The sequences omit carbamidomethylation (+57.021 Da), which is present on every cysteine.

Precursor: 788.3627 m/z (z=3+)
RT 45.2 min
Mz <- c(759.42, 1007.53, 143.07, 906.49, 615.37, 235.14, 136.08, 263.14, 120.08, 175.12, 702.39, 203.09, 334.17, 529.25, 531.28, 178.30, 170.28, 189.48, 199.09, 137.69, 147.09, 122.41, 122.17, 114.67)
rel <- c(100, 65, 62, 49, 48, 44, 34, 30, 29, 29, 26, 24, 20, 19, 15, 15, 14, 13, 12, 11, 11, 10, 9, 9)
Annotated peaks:
175.12 → y1 +R
615.37 → y5
702.39 → y6 +S
759.42 → y7 +G
906.49 → y8 +F
1007.53 → y9 +T
263.14 → b2 +VY
334.17 → b3 +A
235.14 → a2
120.08 → immonium F
136.08 → immonium Y
Assignment: VYAAATEDM[Oxidation]DCLTFGSPVLMR 90%
Modifications: oxidation on M9
Calculated monoisotopic mass: 2362.0643 Da
Mass error: +0.8 ppm
From protein: Flap endonuclease 1 (FEN1, P39748)
Protein positions: 172-192
Species: Homo sapiens
Observed mass: 2362.066 Da

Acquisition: Sample: Homo sapiens. Recorded for this sample: strain: HEK293T; material: cell lysate immunoprecipitate; genotype: Flag-DCLK1 overexpression; extract: co-immunoprecipitation. Protein cleavage by trypsin. Instrument: Q Exactive Plus, HCD.